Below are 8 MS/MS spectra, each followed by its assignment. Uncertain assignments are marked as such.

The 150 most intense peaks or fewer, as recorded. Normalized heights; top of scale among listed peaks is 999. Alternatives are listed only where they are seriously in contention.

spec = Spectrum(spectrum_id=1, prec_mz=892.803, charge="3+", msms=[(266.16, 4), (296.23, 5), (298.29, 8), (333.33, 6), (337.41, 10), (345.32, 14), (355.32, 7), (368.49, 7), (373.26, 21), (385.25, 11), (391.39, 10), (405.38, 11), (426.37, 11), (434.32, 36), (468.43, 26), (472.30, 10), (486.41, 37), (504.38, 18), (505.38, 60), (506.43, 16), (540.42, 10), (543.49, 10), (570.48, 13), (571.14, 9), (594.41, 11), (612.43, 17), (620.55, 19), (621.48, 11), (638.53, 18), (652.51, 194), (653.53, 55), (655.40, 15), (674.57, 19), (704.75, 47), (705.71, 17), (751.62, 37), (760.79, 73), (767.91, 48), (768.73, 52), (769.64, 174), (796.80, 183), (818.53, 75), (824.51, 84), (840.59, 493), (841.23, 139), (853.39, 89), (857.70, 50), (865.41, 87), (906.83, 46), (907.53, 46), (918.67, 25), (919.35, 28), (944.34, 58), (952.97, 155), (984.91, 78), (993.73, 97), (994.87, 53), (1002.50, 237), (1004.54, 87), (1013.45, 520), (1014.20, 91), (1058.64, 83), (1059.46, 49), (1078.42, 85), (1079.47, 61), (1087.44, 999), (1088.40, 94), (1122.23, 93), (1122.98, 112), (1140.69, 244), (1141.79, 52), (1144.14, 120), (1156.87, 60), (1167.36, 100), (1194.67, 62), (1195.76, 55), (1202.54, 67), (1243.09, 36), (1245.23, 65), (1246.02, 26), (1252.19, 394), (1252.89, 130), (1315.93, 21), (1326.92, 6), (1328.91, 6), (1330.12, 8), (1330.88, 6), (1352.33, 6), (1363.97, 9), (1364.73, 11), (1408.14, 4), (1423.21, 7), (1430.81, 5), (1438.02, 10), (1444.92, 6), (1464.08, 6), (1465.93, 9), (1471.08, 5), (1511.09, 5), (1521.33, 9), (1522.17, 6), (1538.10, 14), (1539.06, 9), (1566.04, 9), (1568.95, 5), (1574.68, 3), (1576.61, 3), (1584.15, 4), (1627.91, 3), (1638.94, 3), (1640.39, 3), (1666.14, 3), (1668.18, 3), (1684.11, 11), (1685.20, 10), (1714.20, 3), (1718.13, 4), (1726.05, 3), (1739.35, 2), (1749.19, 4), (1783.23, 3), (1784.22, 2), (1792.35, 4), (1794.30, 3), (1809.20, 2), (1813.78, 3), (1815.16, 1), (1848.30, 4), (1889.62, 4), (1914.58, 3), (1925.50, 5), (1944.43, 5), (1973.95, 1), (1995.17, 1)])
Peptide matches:
* STTTIGLVQALGAH[+57.0215]LYQNVFAC[+57.0215]VR (65%)
Annotated peaks: {"373.26": "b4-H2O", "434.32": "y3", "486.41": "b5-H2O", "505.38": "y4", "506.43": "y4 M+1", "652.51": "y5", "653.53": "y5 M+1", "704.75": "b14^2+", "751.62": "y6", "767.91": "y12^2+", "796.80": "y13^2+ or y21^3+", "824.51": "y22-H2O^3+", "853.39": "y14^2+", "865.41": "y7", "906.83": "b17^2+", "952.97": "y16^2+", "993.73": "y8", "994.87": "y8 M+1", "1002.50": "y17^2+", "1013.45": "b19^2+", "1058.64": "y18^2+", "1087.44": "y19^2+", "1122.23": "b21^2+", "1156.87": "y9", "1202.54": "b22^2+", "1252.89": "y10-NH3"}

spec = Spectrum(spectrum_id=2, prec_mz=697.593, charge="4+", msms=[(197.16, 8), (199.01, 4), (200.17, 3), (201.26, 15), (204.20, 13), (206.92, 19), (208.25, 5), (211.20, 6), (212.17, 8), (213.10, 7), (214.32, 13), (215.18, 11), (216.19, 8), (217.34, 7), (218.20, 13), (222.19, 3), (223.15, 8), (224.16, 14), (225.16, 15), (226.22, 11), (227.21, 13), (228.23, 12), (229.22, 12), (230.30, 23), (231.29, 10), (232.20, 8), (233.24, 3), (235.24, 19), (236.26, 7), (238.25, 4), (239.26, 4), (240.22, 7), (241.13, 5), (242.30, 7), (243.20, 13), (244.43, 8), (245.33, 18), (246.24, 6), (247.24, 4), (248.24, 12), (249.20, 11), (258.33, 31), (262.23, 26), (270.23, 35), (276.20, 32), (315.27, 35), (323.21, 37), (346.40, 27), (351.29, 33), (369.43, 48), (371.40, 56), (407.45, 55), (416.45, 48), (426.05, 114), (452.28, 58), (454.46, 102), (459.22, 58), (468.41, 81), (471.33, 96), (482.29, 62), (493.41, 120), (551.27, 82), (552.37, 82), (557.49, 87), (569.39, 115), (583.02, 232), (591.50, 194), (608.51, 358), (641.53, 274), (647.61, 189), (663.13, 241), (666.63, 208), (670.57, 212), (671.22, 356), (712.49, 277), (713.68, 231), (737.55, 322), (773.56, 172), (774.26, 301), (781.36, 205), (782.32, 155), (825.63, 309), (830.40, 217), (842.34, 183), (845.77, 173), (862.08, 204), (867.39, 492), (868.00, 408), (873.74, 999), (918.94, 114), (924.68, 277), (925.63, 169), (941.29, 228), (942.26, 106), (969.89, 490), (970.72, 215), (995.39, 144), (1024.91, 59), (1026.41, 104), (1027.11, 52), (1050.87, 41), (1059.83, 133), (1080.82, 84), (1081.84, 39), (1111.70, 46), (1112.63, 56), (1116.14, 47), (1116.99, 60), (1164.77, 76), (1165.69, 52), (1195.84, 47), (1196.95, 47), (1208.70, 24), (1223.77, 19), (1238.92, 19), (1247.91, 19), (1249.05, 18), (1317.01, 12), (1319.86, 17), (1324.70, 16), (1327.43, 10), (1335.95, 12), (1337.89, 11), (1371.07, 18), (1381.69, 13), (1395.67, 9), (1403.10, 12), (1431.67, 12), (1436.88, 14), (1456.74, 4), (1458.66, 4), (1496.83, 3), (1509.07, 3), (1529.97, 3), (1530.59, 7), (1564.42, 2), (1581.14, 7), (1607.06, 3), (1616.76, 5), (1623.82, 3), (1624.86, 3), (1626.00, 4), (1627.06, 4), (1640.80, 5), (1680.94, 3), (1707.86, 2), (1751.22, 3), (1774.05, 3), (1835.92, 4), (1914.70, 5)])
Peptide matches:
* AVEEKIEWLESHQD[+57.0215]ADIEDFKAK (20%)
* AVEEKIEWLESHQDAD[+57.0215]IEDFKAK (20%)
* AVEEKIEWLESH[+57.0215]QDADIEDFKAK (15%)
* AVEEKIEWLE[+57.0215]SHQDADIEDFKAK (5%)
The site of the modification is ambiguous.
Annotated peaks for the first candidate: {"346.40": "y3", "369.43": "y6^2+", "426.05": "y7^2+", "493.41": "y4", "557.49": "b5", "591.50": "y5-NH3", "608.51": "y5", "670.57": "b6", "737.55": "y6", "830.40": "y20^3+", "845.77": "y14^2+", "867.39": "y21-H2O^3+ or b14-H2O^2+", "969.89": "b16^2+", "995.39": "y16^2+", "1026.41": "b17^2+", "1059.83": "y17^2+", "1080.82": "b9-H2O", "1081.84": "b9-H2O M+1", "1116.14": "y18^2+", "1208.70": "y10"}

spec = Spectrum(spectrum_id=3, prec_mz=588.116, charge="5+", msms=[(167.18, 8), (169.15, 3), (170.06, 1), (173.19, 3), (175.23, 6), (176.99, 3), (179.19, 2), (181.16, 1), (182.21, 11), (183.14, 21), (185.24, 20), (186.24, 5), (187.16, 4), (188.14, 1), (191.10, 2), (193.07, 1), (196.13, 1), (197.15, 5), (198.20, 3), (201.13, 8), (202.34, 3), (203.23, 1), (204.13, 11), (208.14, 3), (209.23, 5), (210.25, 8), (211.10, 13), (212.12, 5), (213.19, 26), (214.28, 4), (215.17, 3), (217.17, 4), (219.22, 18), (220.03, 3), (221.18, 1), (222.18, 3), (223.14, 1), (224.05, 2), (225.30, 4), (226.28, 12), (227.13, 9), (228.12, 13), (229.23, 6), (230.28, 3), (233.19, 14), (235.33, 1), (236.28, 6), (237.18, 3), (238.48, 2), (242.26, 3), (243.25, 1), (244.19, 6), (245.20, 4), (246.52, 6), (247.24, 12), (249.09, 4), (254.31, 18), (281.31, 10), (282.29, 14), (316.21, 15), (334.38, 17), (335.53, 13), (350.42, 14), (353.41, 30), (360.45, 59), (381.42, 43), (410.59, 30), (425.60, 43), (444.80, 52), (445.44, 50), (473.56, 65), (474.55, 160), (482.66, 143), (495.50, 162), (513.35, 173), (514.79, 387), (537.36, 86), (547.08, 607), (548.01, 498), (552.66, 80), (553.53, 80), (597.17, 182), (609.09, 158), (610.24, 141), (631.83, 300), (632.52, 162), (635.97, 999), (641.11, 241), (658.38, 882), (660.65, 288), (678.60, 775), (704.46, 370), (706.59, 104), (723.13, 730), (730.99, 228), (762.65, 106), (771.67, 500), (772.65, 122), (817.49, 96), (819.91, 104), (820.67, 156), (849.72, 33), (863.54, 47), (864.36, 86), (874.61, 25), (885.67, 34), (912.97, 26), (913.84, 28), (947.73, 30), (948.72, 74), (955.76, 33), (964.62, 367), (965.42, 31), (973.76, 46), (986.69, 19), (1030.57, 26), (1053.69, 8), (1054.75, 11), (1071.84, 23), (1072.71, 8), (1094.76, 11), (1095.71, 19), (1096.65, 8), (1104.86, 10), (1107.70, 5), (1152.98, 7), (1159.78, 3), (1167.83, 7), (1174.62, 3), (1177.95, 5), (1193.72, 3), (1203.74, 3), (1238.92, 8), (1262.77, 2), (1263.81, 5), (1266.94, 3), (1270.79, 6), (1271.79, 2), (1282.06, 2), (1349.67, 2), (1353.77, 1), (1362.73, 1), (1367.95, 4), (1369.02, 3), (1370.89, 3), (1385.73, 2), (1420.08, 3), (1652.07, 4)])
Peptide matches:
* QVAVRPQSVFVSPPPKDN[+0.9840]NLSC[+57.0215]ALRR (55%)
* QVAVRPQSVFVSPPPKDNN[+0.9840]LSC[+57.0215]ALRR (40%)
The site of the modification is ambiguous.
Annotated peaks for the first candidate: {"474.55": "b9-H2O^2+", "495.50": "y8^2+", "514.79": "y13^3+", "537.36": "b5-NH3", "547.08": "y14^3+", "552.66": "y9^2+", "609.09": "y16^3+", "641.11": "b12-H2O^2+", "658.38": "y17^3+ or y5-NH3", "723.13": "y12^2+", "771.67": "y13^2+", "819.91": "y14^2+", "863.54": "y15^2+", "912.97": "y16^2+", "947.73": "b9-H2O"}

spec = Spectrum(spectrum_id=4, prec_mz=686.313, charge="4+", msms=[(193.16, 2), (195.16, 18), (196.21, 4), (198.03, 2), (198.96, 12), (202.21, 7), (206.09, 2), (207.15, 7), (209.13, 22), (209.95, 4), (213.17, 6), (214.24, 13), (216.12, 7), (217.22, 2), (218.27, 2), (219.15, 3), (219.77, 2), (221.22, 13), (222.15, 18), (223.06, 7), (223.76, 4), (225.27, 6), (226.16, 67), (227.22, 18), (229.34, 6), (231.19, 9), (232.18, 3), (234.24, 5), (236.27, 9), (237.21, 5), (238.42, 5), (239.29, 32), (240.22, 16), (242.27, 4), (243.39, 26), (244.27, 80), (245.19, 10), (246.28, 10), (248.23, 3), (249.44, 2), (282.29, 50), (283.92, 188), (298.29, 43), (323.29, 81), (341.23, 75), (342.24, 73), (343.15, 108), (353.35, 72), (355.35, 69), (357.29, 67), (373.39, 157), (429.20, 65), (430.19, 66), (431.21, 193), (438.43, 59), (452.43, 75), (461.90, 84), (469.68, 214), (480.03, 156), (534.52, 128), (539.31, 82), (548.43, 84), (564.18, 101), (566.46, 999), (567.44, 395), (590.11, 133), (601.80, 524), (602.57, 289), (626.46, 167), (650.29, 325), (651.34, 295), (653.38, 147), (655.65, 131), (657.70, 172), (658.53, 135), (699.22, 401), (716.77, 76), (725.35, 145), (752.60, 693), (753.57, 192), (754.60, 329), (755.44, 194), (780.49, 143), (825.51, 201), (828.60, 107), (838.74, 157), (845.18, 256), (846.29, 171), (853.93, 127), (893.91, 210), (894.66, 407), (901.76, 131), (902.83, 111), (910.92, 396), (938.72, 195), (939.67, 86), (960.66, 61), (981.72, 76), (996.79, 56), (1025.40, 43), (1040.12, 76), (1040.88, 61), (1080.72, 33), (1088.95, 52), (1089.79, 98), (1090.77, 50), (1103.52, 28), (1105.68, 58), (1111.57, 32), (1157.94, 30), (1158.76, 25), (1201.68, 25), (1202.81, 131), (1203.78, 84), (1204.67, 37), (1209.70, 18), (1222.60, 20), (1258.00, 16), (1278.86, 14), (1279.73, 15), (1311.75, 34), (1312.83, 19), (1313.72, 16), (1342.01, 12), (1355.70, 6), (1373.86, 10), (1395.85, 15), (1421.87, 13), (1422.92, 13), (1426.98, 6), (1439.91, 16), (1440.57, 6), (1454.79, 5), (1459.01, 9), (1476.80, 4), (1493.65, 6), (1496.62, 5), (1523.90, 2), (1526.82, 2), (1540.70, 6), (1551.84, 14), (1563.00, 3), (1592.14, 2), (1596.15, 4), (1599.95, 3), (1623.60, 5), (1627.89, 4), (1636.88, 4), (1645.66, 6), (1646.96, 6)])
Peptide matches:
* SGHAWSGAANQEDKS[+79.9663]PTWGEPPKPK (90%)
* SGHAWSGAANQEDKSPT[+79.9663]WGEPPKPK (5%)
The site of the modification is ambiguous.
Order taken from the database: S1-H3, G7-A8, N10-Q11, E12-D13, K14-T17, G19-E20, P21-K23, P24-K25
Annotated peaks for the first candidate: {"244.27": "y2", "282.29": "b3", "283.92": "y5^2+", "353.35": "b4", "355.35": "y3-NH3", "452.43": "y4-NH3", "534.52": "b11^2+", "539.31": "b5", "548.43": "y5-H2O", "566.46": "y5", "567.44": "y5 M+1", "590.11": "b12-H2O^2+", "626.46": "b6", "716.77": "y12^2+", "752.60": "y7", "753.57": "y7 M+1", "754.60": "b8", "755.44": "b8 M+1", "825.51": "b9", "838.74": "y14^2+", "910.92": "y16-H3PO4^2+", "938.72": "y8", "981.72": "y18-H3PO4^2+", "1040.12": "b20-H3PO4^2+", "1311.75": "b13", "1312.83": "b13 M+1"}

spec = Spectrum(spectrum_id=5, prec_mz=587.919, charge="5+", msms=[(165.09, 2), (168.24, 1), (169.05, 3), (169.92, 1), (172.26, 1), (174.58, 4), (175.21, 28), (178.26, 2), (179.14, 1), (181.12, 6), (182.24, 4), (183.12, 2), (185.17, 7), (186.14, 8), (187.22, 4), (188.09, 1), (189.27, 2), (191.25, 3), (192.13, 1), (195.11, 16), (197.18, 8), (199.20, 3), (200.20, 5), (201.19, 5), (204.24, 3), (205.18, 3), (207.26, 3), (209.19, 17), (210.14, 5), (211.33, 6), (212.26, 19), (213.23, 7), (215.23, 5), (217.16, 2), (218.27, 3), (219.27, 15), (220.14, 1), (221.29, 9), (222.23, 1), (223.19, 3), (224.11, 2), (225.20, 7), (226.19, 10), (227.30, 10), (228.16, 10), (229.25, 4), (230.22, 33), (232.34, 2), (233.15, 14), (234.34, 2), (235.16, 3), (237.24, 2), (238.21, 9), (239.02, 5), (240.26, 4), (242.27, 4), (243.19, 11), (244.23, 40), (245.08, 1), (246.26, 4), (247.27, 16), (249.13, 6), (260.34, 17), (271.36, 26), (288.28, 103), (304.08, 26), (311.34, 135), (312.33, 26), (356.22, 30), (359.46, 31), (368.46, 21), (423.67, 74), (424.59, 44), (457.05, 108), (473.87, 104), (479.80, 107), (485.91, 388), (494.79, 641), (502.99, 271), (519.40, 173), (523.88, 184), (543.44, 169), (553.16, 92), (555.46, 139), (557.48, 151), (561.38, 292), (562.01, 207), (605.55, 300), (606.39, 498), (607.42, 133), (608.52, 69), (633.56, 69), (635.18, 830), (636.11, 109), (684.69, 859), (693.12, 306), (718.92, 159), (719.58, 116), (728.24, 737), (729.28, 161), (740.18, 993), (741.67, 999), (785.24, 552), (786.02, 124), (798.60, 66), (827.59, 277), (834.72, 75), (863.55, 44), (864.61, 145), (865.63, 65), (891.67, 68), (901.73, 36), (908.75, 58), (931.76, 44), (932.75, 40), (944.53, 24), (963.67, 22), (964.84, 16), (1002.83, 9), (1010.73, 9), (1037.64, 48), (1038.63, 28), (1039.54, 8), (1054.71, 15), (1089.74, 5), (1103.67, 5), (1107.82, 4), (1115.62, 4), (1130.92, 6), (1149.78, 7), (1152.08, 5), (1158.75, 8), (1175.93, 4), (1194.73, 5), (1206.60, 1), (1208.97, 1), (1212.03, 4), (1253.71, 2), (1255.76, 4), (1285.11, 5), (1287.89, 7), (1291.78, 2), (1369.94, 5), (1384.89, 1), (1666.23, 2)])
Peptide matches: unassigned

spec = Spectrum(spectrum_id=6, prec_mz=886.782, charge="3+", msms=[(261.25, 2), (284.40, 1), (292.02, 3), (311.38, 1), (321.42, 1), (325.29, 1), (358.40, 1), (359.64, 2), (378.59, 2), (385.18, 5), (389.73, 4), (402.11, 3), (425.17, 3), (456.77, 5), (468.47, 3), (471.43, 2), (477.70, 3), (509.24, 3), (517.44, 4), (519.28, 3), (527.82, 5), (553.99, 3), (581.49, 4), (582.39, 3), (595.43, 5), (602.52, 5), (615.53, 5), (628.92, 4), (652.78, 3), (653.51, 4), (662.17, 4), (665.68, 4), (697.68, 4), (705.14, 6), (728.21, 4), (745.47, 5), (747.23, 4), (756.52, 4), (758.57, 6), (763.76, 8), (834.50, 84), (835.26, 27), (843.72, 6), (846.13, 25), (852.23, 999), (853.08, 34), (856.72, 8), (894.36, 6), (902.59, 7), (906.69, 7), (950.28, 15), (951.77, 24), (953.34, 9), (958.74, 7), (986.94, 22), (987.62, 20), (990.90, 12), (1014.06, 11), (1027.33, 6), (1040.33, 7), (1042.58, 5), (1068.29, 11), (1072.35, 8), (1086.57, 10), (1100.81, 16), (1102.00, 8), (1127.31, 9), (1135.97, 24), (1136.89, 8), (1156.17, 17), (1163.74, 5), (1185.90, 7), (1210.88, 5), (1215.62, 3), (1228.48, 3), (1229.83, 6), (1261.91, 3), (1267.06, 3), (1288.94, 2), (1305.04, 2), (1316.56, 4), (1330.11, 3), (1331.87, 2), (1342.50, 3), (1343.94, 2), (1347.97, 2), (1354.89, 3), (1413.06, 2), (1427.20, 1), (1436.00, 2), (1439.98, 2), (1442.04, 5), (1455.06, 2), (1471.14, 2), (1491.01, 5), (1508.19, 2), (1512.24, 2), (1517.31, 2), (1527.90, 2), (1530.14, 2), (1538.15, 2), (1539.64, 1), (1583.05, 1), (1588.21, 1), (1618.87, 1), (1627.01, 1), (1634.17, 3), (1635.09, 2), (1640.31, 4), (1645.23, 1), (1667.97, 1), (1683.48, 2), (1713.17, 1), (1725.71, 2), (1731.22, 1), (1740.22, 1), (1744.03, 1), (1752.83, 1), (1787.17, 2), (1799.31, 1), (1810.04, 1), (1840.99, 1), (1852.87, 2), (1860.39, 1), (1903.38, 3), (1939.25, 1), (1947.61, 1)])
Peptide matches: no peptide assigned

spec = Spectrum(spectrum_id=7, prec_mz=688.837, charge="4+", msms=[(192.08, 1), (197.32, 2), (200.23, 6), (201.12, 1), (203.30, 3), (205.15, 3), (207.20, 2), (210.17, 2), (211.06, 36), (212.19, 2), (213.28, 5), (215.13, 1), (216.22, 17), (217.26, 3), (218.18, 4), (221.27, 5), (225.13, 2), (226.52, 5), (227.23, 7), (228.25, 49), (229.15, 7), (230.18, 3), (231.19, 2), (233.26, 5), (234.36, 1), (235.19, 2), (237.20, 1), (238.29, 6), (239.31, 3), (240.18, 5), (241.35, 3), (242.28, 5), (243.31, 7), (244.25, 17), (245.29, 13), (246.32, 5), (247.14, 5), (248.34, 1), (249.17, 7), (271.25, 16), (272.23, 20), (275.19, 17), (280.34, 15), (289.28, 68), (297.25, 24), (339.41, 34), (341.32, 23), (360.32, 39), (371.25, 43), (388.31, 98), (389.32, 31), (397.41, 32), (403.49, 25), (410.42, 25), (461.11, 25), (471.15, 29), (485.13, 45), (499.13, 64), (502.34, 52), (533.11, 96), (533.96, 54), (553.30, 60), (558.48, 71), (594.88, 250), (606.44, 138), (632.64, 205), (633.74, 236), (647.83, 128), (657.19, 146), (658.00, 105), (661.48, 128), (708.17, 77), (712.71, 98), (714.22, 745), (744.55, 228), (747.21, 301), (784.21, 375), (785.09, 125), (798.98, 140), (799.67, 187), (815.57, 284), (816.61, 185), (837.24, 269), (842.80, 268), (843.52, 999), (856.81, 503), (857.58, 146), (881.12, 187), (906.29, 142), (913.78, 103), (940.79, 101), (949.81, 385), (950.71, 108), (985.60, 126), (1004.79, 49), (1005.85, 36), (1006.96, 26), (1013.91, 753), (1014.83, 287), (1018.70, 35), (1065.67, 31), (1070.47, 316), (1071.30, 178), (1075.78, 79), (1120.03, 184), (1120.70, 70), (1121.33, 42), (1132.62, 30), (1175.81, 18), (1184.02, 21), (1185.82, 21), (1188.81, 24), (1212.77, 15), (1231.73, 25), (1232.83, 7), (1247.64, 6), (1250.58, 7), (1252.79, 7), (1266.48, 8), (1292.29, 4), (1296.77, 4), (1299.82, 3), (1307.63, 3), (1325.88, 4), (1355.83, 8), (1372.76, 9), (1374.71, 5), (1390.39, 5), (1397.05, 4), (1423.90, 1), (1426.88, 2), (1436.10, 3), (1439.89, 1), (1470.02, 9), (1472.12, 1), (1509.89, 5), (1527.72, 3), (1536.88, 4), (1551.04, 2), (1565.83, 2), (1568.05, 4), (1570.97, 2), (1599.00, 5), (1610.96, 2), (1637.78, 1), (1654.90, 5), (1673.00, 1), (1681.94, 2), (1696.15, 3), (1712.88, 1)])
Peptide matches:
* EEVQAGVAAANTKGDQEQAMLHAVQ[+0.9840]R (30%)
* EEVQAGVAAANTKGDQEQ[+0.9840]AMLHAVQR (15%)
* EEVQ[+0.9840]AGVAAANTKGDQEQAMLHAVQR (10%)
* EEVQAGVAAAN[+0.9840]TKGDQEQAMLHAVQR (10%)
The site of the modification is ambiguous.
Annotated peaks for the first candidate: {"633.74": "y17^3+", "657.19": "y18^3+", "712.71": "b15-H2O^2+ or b15-NH3^2+", "784.21": "b8 or b23^3+", "837.24": "b9-H2O or y7-H2O", "856.81": "y15^2+", "913.78": "b18^2+ or y16^2+", "949.81": "y17^2+ or b19^2+", "1070.47": "y20^2+"}

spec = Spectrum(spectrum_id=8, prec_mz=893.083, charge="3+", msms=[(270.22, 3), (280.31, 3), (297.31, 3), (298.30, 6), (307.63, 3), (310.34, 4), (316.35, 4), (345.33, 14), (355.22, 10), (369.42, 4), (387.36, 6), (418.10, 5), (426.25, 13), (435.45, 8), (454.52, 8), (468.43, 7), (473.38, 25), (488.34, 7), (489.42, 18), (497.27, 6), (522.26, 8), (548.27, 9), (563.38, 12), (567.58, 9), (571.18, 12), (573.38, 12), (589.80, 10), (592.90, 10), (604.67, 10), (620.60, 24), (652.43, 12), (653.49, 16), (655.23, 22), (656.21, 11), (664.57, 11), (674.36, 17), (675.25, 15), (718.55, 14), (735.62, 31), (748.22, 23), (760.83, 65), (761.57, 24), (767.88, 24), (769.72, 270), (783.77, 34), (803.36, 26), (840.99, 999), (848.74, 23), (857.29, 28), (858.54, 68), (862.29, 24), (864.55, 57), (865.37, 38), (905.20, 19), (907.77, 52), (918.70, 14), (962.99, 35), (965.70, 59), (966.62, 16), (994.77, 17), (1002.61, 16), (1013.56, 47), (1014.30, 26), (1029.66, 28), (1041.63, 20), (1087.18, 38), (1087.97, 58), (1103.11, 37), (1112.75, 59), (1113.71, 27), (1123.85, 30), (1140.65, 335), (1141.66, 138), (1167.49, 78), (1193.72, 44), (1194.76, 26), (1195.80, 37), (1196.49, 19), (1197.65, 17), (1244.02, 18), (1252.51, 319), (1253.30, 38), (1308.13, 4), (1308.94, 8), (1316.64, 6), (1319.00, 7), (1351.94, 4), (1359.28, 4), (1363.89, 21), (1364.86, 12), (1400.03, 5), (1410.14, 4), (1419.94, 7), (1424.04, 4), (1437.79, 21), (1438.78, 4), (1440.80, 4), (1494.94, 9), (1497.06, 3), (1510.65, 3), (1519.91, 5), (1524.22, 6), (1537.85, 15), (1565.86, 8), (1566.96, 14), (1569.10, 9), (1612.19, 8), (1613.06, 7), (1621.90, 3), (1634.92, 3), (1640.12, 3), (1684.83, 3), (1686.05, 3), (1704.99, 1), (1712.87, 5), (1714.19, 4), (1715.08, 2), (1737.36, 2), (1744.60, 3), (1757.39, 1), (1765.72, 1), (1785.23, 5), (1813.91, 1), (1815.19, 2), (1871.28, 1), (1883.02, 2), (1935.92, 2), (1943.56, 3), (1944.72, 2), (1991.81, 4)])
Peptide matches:
* C[+57.0215]LHN[-17.0265]FLTDGVPAEGAFTEDFQGLR (70%)
Annotated peaks: {"473.38": "y4", "620.60": "y5", "655.23": "b12^2+", "735.62": "y6", "748.22": "b14^2+", "769.72": "y14^2+", "783.77": "b15^2+", "857.29": "b16^2+", "864.55": "y7", "865.37": "y7 M+1", "907.77": "b17^2+", "965.70": "y8", "966.62": "y8 M+1", "1013.56": "a9", "1029.66": "b19^2+", "1041.63": "b9", "1103.11": "b20^2+", "1112.75": "y9", "1113.71": "y9 M+1", "1140.65": "b10", "1141.66": "b10 M+1", "1193.72": "y22-H2O^2+", "1195.80": "b22^2+", "1252.51": "b23^2+", "1437.79": "b13", "1438.78": "b13 M+1"}

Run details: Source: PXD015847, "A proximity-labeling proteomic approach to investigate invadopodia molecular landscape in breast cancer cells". Sample source (organism): Homo sapiens. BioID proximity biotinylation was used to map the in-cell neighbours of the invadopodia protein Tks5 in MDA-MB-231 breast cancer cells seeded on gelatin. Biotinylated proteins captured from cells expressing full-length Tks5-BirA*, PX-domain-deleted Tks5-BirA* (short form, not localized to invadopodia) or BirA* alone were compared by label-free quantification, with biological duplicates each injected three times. Protease: trypsin. Note that the instrument was LTQ Orbitrap Velos. Low-resolution MS/MS; allow 0.5 m/z on fragment masses.